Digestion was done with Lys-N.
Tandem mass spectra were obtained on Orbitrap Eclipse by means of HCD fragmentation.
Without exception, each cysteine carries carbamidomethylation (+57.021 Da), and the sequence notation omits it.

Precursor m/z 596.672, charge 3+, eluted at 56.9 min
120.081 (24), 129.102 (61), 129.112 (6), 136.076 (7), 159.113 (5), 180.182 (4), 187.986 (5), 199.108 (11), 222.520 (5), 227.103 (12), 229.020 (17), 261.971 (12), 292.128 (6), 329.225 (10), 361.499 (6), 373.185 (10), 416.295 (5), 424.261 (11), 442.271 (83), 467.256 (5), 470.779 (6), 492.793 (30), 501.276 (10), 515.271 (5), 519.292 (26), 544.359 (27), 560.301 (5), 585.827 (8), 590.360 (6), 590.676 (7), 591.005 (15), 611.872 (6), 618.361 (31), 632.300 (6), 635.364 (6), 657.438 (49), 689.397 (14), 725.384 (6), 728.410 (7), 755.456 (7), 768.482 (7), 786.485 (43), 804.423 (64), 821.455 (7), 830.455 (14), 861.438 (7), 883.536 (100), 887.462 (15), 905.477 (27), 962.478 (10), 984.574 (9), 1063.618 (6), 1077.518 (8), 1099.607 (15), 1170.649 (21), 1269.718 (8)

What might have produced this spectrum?
KGFSVVADTPELQRIK
Estimated confidence: firm

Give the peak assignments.
883.536 y7, 442.271 y7++, 804.423 b8, 129.102 y1-H2O, 657.438 y5, 786.485 y6, 618.361 b6, 492.793 y8++, 905.477 b9, 544.359 y4, 519.292 b5, 120.081 imm F, 1170.649 y10, 1099.607 y9, 591.005 parent-NH3+++, 887.462 b9-H2O, 830.455 y15++, 689.397 b7, 227.103 internal-PE, 199.108 internal-TP, 501.276 b5-H2O, 329.225 y5++, 984.574 y8, 1269.718 y11, 585.827 y10++, 768.482 y6-H2O, 728.410 y13++, 821.455 b15++, 590.676 parent-H2O+++, 635.364 y11++, 129.112 imm R, 292.128 internal-GFS, 416.295 y3

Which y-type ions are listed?
y3, y4, y5, y6, y7, y8, y9, y10, y11, y13 and y15.

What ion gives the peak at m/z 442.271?
That peak, m/z 442.271, is y7++: the last 7 residues (PELQRIK), charge 2+.